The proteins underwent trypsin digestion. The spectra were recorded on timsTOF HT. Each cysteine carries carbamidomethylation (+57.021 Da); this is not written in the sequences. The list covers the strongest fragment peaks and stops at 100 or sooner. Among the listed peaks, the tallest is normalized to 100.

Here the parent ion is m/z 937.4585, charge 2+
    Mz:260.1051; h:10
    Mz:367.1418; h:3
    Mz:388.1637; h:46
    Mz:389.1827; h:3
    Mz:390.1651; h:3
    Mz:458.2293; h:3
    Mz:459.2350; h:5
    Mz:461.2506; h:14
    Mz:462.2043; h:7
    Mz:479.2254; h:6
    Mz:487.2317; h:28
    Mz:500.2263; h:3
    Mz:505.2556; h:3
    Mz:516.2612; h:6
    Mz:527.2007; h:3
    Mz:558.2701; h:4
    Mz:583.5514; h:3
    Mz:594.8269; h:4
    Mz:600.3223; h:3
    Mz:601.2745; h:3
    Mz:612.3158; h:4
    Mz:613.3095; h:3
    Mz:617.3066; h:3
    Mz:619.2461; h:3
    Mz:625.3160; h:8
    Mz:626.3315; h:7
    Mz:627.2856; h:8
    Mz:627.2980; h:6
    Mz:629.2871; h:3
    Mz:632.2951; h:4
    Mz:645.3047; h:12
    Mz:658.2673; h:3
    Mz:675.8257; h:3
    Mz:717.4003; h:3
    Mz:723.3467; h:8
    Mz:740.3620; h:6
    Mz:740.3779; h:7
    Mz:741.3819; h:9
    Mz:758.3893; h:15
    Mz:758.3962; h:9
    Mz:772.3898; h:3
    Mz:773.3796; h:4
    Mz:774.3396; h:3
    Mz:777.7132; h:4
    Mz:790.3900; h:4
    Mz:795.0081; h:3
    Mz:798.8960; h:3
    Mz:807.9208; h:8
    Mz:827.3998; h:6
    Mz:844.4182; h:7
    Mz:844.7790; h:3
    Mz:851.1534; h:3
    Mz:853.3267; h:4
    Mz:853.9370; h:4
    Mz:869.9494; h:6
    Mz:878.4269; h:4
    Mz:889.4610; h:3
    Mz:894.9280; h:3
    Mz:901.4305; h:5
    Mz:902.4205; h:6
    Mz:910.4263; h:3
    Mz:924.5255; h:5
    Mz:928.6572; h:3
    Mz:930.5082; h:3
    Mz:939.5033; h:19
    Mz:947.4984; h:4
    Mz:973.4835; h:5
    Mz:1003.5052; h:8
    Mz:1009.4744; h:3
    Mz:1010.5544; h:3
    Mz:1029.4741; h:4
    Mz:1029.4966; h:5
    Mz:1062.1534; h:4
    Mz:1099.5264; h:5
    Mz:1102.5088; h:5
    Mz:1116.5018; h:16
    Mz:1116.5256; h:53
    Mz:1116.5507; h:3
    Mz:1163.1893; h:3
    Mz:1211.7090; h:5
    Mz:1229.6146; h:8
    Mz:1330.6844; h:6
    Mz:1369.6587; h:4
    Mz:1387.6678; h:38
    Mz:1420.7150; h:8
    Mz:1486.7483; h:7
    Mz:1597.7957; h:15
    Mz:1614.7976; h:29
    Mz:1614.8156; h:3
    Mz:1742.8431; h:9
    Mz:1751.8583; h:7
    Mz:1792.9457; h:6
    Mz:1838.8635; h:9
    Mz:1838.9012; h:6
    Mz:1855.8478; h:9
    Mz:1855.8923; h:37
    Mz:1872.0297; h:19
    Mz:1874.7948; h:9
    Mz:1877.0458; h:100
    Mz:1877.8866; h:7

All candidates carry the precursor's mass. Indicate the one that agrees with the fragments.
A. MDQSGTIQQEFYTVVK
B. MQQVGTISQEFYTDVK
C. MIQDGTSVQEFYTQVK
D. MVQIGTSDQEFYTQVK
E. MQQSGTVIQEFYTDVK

B fits best.

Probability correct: 0.99
Interpreted peaks:
260.1051  b(2)
388.1637  b(3)
459.2350  a(4)
487.2317  b(4)
617.3066  a(6)
625.3160  y(5)
627.2980  b(6)-H2O
645.3047  b(6)
740.3779  b(7)-H2O
758.3893  b(7)
772.3898  y(6)
798.8960  y(14)-H2O++
827.3998  b(8)-H2O
901.4305  y(7)
973.4835  b(9)
1029.4966  y(8)
1102.5088  b(10)
1116.5256  y(9)
1229.6146  y(10)
1369.6587  y(12)-H2O
1387.6678  y(12)
1486.7483  y(13)
1597.7957  y(14)-NH3
1614.7976  y(14)
1742.8431  y(15)